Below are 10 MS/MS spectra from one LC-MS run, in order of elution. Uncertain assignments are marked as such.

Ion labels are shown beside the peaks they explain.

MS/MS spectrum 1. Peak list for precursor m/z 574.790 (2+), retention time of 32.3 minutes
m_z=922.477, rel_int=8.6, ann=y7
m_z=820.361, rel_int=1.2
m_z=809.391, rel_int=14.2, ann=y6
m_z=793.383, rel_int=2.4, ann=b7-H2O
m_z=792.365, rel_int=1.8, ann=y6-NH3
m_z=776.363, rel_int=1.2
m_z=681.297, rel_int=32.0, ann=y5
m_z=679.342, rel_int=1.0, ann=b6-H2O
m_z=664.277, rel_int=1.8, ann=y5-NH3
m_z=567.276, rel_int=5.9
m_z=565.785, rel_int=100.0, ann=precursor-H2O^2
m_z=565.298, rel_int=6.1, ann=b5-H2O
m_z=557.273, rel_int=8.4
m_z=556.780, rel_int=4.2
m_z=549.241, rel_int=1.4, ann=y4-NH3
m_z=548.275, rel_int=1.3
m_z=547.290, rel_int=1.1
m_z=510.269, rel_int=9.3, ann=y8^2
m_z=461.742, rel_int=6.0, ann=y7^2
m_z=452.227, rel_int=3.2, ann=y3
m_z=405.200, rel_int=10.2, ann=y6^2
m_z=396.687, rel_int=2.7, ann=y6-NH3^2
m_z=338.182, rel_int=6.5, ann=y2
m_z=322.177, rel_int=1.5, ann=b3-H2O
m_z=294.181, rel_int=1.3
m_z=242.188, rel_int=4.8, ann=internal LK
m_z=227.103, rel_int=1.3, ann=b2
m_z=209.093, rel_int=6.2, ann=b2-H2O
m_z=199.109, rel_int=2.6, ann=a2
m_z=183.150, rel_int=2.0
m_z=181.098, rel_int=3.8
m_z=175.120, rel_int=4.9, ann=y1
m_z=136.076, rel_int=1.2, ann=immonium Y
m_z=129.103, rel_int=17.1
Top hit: EPLKN(+0.98)NNYR (likely, 75%); else EPLKNN(+0.98)NYR (long shot, 25%)

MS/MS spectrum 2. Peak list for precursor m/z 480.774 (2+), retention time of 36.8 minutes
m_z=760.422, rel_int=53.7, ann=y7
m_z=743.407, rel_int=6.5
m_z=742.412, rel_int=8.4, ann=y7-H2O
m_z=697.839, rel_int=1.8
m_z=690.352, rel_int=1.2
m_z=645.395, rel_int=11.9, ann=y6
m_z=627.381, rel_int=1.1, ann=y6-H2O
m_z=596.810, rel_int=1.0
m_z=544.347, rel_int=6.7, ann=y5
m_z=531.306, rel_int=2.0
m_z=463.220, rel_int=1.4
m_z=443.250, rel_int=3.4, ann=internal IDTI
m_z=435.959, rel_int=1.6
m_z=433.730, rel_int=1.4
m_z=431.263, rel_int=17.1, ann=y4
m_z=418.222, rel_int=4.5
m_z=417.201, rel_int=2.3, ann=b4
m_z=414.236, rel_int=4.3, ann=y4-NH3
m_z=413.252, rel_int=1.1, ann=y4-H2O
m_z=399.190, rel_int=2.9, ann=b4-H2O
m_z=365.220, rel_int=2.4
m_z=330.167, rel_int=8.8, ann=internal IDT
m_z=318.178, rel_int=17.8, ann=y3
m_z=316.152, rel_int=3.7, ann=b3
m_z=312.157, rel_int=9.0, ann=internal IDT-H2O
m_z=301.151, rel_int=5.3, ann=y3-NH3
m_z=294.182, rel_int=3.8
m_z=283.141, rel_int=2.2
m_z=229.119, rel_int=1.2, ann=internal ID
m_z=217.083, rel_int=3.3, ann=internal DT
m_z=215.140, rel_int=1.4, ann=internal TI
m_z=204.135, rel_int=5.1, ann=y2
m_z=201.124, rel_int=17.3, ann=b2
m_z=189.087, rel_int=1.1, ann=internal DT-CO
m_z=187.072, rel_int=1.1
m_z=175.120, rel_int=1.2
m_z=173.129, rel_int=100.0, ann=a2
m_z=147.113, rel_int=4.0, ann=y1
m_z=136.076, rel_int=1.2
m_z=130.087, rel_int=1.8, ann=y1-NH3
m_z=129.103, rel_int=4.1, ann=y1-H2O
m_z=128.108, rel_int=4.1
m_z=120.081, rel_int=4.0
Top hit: SIDTIINGK (near certain, 99%)

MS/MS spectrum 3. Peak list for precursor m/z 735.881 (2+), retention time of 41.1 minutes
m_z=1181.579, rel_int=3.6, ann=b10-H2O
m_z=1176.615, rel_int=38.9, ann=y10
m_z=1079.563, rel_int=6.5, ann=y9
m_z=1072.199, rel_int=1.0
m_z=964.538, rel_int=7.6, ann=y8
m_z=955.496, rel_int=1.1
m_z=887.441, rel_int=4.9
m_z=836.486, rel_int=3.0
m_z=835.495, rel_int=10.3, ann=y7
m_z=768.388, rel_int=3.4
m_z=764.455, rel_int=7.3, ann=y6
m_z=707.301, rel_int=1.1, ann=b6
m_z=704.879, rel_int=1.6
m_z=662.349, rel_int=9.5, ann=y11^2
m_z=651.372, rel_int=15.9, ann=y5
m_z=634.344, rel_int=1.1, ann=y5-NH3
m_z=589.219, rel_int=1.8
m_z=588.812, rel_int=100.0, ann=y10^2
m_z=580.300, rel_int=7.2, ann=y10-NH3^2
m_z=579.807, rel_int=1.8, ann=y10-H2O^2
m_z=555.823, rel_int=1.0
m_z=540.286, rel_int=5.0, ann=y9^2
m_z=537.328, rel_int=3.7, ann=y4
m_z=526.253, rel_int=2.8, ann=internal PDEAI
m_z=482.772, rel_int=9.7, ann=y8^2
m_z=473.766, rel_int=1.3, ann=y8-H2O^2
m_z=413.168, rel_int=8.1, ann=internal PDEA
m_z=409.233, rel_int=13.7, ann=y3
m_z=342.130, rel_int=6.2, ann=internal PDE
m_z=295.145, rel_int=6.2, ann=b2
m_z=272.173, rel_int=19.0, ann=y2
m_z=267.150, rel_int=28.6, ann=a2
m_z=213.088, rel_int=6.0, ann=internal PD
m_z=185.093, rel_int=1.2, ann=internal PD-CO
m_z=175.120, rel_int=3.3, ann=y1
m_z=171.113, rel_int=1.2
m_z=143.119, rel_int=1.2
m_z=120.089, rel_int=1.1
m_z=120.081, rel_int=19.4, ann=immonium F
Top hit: FFPDEAINKHPR (near certain, 99%)

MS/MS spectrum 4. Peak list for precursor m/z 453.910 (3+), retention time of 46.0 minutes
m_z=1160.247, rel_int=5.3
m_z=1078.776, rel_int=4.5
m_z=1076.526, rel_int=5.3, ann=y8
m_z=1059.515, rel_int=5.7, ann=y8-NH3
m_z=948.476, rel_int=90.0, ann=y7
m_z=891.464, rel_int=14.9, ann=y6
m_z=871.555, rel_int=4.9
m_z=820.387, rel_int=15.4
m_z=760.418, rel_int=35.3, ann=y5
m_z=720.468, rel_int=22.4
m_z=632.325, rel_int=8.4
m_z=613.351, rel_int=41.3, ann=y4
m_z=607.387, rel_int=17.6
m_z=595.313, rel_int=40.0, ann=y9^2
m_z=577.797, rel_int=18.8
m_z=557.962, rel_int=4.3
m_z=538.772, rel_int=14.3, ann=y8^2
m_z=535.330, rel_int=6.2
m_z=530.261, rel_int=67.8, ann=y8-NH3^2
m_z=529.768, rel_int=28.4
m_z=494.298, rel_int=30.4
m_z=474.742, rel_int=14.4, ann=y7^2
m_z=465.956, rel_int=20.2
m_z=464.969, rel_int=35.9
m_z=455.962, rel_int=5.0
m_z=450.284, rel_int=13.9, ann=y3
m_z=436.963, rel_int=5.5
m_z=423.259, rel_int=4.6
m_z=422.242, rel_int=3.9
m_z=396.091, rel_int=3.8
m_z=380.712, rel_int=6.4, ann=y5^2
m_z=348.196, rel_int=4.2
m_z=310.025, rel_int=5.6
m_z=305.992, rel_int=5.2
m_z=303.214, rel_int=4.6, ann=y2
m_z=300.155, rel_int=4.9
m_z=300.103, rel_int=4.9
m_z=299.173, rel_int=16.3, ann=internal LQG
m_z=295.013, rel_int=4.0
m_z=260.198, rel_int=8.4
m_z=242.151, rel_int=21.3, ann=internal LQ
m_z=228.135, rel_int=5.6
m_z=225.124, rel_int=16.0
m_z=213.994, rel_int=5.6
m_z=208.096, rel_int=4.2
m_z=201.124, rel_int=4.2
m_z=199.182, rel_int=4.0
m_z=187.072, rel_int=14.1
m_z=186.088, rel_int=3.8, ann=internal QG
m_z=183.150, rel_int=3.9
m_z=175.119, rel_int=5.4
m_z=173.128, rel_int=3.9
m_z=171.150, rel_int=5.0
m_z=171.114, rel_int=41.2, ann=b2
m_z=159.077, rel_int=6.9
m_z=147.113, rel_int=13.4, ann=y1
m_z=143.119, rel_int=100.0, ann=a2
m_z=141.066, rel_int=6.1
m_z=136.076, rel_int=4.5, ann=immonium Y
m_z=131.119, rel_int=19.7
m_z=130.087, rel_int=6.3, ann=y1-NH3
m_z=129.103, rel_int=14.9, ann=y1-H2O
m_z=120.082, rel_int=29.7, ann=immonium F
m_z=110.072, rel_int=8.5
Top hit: AVLQGMFYFRK (very likely, 90%)

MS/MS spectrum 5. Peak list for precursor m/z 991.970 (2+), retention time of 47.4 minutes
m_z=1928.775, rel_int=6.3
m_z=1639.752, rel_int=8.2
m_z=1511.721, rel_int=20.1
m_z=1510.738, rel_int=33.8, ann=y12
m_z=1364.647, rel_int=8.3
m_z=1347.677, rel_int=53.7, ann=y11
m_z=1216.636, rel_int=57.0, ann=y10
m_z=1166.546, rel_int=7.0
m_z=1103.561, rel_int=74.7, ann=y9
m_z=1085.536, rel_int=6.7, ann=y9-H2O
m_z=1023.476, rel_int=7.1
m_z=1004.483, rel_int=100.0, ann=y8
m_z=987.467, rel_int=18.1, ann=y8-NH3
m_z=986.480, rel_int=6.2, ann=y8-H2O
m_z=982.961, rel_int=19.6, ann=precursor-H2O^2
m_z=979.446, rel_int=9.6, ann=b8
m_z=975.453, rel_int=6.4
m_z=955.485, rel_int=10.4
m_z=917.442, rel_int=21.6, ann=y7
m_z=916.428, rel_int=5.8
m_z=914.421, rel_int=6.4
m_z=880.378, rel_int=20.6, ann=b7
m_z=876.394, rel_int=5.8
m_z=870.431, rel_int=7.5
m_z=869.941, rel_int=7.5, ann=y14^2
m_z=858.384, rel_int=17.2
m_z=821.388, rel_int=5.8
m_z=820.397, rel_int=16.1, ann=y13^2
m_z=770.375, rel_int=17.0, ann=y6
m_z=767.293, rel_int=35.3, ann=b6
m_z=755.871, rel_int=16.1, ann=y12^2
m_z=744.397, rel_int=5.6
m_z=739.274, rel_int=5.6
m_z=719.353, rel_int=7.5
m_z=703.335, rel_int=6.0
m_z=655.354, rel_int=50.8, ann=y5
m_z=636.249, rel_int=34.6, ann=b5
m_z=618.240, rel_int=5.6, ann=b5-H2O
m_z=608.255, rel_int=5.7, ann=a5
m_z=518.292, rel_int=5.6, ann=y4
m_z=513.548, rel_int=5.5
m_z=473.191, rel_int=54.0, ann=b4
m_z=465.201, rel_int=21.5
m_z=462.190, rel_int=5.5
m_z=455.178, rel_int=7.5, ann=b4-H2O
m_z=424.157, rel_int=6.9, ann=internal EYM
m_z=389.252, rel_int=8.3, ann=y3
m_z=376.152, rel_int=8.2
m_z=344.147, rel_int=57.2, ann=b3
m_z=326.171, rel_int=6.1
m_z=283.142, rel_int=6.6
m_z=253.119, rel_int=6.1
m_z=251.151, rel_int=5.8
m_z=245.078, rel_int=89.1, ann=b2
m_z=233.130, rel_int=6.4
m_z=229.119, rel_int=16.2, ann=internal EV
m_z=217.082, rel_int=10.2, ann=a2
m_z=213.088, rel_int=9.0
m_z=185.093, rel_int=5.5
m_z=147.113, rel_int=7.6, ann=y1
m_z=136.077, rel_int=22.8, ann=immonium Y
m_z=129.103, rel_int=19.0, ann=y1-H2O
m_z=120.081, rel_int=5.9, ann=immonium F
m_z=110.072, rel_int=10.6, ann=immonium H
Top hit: DEVEYMLVSFDHENKK (near certain, 99%)

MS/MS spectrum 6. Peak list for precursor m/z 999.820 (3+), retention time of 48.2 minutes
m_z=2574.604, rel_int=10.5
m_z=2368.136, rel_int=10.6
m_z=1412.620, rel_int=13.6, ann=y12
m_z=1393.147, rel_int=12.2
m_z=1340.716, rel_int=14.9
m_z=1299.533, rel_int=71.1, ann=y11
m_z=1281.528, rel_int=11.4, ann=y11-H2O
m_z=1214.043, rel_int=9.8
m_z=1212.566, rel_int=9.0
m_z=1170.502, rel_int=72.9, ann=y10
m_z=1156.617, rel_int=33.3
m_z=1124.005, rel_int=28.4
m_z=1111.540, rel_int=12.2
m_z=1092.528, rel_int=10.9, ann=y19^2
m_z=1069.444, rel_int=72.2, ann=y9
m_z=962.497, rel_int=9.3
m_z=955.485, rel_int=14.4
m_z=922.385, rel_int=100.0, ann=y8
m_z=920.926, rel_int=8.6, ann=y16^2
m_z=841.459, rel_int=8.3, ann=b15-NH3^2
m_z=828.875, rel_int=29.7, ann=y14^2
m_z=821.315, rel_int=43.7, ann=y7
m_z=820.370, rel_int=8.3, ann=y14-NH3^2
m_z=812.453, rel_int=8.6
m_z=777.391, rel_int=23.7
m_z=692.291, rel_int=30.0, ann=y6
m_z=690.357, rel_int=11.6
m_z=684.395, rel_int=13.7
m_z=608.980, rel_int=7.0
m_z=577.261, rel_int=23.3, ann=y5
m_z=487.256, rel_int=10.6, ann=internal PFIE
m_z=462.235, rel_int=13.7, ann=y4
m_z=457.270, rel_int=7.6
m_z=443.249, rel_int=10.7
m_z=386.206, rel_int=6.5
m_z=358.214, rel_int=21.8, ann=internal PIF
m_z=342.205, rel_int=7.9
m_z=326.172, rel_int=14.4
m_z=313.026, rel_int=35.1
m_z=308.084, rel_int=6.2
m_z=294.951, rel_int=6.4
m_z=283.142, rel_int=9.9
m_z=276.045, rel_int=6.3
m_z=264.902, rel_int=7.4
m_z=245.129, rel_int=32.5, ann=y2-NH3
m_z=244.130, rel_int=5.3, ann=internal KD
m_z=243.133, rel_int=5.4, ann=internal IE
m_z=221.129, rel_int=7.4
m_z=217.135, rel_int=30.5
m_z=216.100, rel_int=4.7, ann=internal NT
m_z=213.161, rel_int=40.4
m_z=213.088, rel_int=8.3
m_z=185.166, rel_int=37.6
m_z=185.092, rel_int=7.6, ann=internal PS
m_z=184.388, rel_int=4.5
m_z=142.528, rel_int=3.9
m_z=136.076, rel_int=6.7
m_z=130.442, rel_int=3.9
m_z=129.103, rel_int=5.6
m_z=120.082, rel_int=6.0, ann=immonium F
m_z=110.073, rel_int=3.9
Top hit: NVPIFKDKNTPSPFIETFTEDDEASR (very likely, 90%)

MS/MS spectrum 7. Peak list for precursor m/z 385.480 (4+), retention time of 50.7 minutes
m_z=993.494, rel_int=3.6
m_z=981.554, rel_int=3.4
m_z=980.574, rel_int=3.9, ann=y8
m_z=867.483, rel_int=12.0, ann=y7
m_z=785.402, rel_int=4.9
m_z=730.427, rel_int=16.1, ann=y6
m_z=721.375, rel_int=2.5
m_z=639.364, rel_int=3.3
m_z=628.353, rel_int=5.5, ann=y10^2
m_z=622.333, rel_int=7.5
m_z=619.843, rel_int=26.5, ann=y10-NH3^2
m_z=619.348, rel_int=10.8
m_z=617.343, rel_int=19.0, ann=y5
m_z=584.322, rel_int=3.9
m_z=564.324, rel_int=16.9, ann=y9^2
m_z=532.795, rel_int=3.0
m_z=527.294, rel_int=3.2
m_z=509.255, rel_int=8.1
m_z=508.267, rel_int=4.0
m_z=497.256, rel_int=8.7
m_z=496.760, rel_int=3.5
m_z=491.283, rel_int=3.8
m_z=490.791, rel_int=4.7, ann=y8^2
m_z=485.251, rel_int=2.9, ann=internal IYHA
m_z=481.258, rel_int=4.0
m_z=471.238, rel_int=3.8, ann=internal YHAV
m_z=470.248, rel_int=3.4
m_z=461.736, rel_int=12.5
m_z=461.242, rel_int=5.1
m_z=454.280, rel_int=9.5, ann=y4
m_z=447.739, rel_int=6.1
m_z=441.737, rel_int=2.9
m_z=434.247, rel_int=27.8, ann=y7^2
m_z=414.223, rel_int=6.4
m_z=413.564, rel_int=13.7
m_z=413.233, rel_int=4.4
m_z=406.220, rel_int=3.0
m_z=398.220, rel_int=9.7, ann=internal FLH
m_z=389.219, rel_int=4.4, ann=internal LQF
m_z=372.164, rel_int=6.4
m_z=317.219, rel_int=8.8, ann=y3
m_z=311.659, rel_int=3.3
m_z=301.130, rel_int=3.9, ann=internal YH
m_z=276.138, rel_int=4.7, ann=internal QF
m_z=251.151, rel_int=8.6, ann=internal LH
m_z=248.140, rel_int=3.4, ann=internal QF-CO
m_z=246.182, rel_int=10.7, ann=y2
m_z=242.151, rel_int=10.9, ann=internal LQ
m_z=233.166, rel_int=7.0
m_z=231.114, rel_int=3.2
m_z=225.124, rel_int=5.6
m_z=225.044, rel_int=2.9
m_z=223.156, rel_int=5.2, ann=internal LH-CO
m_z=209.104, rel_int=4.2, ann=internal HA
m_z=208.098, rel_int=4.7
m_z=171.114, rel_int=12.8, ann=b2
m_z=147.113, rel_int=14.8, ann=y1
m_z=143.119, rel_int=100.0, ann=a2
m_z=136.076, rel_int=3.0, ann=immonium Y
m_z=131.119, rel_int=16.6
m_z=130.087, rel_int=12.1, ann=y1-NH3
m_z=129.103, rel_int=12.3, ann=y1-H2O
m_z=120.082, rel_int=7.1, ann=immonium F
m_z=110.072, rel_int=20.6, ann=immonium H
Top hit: GILQFLHIYHAVK (very likely, 90%)

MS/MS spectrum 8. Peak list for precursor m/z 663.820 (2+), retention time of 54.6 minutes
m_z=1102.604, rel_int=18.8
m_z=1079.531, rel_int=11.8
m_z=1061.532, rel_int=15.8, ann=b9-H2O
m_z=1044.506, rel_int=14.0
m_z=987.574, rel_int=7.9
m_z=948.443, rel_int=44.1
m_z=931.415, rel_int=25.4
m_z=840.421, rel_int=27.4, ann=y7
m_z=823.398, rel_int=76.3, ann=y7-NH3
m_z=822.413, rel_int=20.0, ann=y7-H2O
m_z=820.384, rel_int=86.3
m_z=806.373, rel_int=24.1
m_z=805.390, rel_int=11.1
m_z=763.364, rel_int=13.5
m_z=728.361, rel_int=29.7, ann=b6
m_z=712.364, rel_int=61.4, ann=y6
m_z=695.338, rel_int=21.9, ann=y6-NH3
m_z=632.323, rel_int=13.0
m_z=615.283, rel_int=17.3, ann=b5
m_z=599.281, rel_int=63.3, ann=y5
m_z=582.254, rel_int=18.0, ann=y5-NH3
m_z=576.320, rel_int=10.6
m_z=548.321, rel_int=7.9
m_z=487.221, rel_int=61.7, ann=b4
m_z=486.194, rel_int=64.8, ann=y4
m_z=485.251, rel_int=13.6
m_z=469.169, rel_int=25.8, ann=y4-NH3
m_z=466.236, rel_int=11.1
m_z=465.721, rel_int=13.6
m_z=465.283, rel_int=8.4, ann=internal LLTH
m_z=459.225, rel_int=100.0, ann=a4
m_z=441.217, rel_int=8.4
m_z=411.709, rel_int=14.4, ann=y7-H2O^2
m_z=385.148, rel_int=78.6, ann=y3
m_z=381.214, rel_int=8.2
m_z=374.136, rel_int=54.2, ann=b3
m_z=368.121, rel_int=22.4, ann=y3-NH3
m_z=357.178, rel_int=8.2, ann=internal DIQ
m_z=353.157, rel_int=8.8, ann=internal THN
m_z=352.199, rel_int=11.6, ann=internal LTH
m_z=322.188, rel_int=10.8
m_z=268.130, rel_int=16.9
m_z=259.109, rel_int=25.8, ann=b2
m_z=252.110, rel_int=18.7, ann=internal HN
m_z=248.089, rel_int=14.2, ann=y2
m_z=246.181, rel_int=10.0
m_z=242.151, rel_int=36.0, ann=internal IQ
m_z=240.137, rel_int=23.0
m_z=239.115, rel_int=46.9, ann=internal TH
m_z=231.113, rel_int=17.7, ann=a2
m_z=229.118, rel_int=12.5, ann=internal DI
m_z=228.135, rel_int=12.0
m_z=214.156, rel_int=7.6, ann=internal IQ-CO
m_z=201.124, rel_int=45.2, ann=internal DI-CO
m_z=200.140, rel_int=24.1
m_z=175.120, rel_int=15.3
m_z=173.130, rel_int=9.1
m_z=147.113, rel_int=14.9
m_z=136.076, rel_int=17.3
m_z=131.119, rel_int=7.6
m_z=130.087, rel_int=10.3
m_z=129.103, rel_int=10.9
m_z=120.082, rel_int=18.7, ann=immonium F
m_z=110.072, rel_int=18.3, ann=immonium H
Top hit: (-17.03)-QFDIQLLTHND (near certain, 99%)

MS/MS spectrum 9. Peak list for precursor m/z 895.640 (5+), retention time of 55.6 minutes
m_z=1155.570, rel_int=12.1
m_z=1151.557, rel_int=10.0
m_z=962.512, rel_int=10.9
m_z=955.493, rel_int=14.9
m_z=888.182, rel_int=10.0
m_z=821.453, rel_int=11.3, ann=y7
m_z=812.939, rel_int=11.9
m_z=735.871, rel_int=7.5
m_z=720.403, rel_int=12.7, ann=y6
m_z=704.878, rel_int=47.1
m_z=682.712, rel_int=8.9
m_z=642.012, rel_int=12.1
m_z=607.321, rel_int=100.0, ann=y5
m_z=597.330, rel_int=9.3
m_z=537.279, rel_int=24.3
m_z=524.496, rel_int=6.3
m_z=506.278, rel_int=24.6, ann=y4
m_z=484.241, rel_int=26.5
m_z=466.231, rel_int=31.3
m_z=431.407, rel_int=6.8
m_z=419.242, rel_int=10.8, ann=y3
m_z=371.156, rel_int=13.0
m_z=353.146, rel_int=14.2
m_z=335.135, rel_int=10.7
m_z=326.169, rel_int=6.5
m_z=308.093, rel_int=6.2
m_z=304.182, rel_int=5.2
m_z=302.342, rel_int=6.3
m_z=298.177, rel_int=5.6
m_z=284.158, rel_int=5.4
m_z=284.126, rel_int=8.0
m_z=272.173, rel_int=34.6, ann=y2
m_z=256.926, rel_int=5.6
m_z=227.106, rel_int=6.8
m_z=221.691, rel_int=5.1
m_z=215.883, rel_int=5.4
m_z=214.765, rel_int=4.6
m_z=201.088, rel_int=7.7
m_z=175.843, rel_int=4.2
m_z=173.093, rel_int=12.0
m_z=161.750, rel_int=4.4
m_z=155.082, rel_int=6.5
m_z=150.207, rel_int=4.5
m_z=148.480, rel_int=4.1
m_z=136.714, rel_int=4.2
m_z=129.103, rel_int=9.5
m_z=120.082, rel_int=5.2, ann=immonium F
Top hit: GGTMSEFN(+0.98)TVEANMRKRRKEATSILEENQALC(+57.02)TITSFPR (long shot, 15%); else GGTMSEFNTVEANMRKRRKEATSILEEN(+0.98)QALC(+57.02)TITSFPR (long shot, 15%); else GGTMSEFNTVEAN(+0.98)MRKRRKEATSILEENQALC(+57.02)TITSFPR (long shot, 15%); else GGTMSEFNTVEANMRKRRKEATSILEENQ(+0.98)ALC(+57.02)TITSFPR (long shot, 10%)

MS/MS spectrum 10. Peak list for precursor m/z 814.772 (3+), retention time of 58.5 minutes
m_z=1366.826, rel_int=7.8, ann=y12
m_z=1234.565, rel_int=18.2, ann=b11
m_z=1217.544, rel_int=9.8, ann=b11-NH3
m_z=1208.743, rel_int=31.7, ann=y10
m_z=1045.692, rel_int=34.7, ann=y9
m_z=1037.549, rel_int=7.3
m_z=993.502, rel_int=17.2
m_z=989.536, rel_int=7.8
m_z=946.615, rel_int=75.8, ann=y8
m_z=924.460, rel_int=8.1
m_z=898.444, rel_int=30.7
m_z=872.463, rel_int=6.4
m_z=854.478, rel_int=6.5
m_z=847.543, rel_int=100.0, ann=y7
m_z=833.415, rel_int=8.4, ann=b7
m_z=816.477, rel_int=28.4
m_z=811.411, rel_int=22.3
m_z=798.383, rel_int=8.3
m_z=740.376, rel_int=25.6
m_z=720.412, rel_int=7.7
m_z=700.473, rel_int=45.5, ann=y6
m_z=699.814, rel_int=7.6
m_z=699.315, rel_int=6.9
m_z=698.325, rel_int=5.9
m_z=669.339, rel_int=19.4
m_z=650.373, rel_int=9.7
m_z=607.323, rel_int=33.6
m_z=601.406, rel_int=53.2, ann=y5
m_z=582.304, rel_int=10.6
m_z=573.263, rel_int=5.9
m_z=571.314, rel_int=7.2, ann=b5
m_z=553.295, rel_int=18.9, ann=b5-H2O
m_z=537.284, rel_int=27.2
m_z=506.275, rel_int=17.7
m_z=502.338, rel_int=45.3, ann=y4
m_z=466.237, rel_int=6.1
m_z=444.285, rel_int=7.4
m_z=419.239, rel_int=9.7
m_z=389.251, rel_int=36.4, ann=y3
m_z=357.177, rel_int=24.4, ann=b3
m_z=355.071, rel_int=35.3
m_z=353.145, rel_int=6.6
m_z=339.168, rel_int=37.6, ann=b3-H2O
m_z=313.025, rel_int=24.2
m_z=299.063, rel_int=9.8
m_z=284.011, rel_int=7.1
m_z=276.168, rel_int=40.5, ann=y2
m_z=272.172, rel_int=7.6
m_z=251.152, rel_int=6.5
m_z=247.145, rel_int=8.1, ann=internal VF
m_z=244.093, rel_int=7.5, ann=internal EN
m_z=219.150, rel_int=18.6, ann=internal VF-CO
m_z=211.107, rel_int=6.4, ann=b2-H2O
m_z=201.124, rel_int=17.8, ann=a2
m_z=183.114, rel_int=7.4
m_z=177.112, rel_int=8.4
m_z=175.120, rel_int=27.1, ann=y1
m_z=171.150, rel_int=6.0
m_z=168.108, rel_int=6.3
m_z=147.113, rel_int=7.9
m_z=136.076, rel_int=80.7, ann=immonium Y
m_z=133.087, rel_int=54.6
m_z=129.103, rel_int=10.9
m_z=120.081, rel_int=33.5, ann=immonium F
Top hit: EVQLTDFENSAYVVFVVLLTR (near certain, 99%)

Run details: Sample: Homo sapiens. MS2 fragmentation method: HCD.